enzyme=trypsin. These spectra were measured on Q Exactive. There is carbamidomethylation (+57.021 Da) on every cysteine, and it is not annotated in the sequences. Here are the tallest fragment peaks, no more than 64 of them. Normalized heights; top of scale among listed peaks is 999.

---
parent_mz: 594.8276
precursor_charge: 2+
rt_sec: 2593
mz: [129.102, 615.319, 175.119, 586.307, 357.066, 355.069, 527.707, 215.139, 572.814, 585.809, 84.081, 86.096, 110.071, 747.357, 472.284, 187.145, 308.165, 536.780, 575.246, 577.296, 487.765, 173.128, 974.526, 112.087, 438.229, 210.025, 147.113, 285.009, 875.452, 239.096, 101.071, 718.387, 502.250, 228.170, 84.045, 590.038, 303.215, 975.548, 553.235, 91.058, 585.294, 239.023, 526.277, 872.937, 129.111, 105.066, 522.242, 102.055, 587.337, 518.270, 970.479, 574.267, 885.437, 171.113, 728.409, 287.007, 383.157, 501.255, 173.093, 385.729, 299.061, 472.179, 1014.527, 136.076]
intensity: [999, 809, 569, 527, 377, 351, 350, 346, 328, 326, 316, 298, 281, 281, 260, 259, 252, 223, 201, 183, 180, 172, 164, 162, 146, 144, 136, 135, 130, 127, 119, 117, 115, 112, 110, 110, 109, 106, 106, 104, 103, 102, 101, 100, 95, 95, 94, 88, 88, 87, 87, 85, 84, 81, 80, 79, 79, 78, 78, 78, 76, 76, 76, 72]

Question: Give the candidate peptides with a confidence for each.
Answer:
1. TIVKCAVNQR (secure)

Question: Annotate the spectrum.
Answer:
m/z 84.045: imm Q-NH3
m/z 84.081: imm K-NH3
m/z 86.096: imm L/I
m/z 101.071: imm Q
m/z 112.087: imm R-NH3
m/z 175.119: y(1)
m/z 187.145: a(2)
m/z 215.139: b(2)
m/z 438.229: y(7)++
m/z 487.765: y(8)++
m/z 747.357: y(6)
m/z 875.452: y(7)
m/z 974.526: y(8)